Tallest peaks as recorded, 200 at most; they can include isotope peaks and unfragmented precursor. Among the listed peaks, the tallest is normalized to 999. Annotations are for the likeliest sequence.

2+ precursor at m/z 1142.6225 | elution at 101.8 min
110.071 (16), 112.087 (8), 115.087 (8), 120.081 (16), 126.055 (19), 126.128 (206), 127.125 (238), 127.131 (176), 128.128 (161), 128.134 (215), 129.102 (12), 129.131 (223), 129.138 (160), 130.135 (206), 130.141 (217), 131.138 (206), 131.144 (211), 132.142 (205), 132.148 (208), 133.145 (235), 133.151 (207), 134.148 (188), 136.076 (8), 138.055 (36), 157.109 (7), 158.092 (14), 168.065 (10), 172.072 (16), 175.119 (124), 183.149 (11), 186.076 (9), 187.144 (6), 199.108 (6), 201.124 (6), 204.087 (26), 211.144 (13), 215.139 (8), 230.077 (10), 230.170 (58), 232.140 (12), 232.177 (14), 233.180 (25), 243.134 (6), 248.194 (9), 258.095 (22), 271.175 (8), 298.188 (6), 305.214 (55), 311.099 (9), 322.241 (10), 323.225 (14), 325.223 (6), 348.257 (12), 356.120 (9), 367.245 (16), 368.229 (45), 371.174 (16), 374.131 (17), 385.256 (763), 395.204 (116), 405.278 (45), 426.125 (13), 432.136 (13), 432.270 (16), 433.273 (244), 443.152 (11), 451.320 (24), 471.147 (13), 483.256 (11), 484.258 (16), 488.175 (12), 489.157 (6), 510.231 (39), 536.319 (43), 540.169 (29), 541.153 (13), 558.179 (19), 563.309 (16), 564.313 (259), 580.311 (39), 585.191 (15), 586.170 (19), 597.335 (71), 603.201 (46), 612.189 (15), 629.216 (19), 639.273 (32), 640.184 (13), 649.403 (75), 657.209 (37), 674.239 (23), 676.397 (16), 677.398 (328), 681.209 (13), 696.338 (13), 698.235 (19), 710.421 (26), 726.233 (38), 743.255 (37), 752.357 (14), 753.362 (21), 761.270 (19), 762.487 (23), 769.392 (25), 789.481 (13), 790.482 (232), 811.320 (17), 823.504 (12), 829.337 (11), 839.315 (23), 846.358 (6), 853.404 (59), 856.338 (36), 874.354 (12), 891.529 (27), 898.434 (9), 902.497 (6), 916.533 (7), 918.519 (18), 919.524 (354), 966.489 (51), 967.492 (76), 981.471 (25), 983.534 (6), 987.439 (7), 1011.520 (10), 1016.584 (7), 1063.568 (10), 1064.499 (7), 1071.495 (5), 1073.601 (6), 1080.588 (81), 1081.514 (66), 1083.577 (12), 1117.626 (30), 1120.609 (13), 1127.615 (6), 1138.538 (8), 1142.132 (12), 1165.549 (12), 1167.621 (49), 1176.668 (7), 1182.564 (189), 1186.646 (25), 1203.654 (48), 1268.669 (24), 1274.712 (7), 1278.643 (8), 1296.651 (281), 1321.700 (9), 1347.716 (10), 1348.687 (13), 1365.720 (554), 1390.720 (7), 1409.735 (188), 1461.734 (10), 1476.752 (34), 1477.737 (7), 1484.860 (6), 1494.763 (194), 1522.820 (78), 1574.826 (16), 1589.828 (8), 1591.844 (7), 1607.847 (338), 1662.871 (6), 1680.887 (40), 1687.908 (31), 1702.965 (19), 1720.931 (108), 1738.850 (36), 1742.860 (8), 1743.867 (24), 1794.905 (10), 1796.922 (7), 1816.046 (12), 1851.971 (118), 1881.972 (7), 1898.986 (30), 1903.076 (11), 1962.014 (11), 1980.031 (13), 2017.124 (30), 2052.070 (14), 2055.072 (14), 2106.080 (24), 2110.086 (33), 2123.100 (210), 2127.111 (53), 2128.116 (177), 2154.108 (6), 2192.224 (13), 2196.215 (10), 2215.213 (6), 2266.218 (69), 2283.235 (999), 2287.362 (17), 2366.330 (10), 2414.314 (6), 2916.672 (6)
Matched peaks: 112.087 is immonium R-NH3, 126.128 is reporter, 127.125 is reporter, 127.131 is reporter, 128.128 is reporter, 128.134 is reporter, 129.131 is reporter, 129.138 is reporter, 130.135 is reporter, 130.141 is reporter, 131.138 is reporter, 131.144 is reporter, 132.142 is reporter, 132.148 is reporter, 133.145 is reporter, 133.151 is reporter, 134.148 is reporter, 157.109 is y(1)-H2O, 158.092 is y(1)-NH3, 175.119 is y(1), 183.149 is int LP-CO, 199.108 is int PT, 211.144 is int LP, 215.139 is int IE-CO, 243.134 is int IE, 271.175 is y(2)-NH3, 305.214 is cleaved tag, 367.245 is y(3)-H2O, 368.229 is y(3)-NH3, 371.174 is int PC[+57.0215]L, 385.256 is y(3), 405.278 is a(1), 433.273 is b(1), 483.256 is y(4)-NH3, 484.258 is int PC[+57.0215]LL, 536.319 is a(2), 564.313 is b(2), 580.311 is y(5)-NH3, 597.335 is y(5), 649.403 is a(3), 677.398 is b(3), 696.338 is int PC[+57.0215]LLPD, 710.421 is y(6), 762.487 is a(4), 790.482 is b(4), 823.504 is y(7), 891.529 is a(5), 902.497 is b(5)-NH3, 919.524 is b(5), 983.534 is y(8), 1016.584 is b(6), 1063.568 is y(9)-NH3, 1080.588 is y(9), 1117.626 is b(7), 1167.621 is y(10), 1186.646 is b(8)-H2O, 1268.669 is y(11), 1347.716 is y(12)-H2O, 1348.687 is y(12)-NH3, 1365.720 is y(12), 1461.734 is b(10), 1476.752 is y(13)-H2O, 1477.737 is y(13)-NH3, 1494.763 is y(13), 1574.826 is b(11), 1589.828 is y(14)-H2O, 1607.847 is y(14), 1687.908 is b(12), 1720.931 is y(15), 1851.971 is y(16), 1881.972 is b(14)-H2O, 1980.031 is b(15)-NH3
Call: [+304.2071]-QMIIEPTSPC[+57.0215]LLPDPLR
Confidence: confident
Modified residues: a TMTpro tag on the N-terminus and carbamidomethylation on C10; Chemical formula: C95[13C]7H171N23[15N]2O29S2; Calculated mass: 2283.2292 Da; Mass error: +0.6 ppm; Explained intensity: 64%; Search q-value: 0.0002; From protein: Mitochondrial import inner membrane translocase subunit TIM50 (Timm50, D3ZJX5); Protein positions: 125-141; Organism: Rattus norvegicus; Measured neutral mass: 2283.230 Da; Order taken from the database: P13-D14, P15-L16

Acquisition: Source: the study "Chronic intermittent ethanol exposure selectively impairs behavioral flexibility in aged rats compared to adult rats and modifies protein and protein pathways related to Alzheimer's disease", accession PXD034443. Taxon: Rattus norvegicus. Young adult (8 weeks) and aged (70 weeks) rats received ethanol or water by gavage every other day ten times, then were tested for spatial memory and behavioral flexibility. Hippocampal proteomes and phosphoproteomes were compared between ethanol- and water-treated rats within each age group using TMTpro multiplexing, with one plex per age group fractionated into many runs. The sample: material: hippocampus; time: young adult (8 weeks old at start); tmt mix: ethanol gavage and water gavage rats; fraction: 5. The protease here was trypsin. Acquired on Q Exactive HF.